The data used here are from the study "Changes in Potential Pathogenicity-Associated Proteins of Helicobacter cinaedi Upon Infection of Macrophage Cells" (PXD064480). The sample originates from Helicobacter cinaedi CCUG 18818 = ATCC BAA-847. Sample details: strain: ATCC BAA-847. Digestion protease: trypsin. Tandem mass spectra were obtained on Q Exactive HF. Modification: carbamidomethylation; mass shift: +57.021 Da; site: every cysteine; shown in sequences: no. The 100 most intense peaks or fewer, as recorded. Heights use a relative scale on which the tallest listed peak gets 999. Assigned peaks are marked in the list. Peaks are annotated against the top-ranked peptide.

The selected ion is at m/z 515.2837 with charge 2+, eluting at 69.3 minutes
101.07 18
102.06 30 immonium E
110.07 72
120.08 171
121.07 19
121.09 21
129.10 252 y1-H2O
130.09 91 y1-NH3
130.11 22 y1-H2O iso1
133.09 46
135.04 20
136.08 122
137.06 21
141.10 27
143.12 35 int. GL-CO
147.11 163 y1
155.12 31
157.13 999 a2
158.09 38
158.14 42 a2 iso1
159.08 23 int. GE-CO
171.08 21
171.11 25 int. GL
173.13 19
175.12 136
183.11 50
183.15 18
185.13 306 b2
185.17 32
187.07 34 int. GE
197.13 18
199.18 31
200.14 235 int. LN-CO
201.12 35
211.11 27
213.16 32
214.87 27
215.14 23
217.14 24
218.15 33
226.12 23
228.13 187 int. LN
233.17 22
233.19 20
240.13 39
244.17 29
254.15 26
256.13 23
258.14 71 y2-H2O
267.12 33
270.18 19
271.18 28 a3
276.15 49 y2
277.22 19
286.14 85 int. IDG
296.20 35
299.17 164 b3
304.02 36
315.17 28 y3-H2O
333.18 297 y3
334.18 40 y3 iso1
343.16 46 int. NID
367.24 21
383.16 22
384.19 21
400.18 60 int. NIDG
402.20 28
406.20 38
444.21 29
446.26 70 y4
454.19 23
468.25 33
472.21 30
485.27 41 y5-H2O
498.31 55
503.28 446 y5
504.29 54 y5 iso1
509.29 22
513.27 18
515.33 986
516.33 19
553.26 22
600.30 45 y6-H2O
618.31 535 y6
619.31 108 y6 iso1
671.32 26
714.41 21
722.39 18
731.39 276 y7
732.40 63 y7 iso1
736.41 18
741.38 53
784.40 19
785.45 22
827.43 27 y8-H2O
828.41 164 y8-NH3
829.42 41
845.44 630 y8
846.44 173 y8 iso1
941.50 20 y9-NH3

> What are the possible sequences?
1. ALNIDGLGEK: 99%